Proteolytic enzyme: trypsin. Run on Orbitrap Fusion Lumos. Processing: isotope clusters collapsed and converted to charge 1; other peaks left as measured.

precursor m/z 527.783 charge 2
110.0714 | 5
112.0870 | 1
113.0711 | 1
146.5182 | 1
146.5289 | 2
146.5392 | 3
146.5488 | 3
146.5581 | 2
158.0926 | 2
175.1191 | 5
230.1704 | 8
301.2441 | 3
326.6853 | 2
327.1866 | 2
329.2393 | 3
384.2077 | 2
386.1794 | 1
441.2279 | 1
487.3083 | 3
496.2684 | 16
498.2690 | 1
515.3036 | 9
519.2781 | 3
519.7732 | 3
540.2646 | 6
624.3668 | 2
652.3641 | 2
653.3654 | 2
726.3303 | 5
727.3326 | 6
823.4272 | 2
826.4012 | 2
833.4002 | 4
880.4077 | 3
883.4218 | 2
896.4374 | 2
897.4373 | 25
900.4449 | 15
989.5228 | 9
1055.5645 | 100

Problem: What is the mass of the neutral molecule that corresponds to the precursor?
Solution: Neutral mass = 2 × (m/z − 1.00728) = 1053.551 Da.

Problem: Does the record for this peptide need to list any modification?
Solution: Yes, it bears a TMT 6/10/11-plex tag on the N-terminus.

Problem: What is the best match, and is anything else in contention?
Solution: (tmt)-VGEHNGGR (0.98)

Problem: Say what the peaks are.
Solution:
110.0714,immonium H
112.0870,immonium R-NH3
158.0926,y1-NH3
175.1191,y1
230.1704,intact tag
301.2441,a1
326.6853,b4++
329.2393,b1
386.1794,y4-NH3
487.3083,a3
515.3036,b3
540.2646,y5
624.3668,a4
652.3641,b4
726.3303,y7
823.4272,b6

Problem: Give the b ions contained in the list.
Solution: b1, b3, b4 and b6.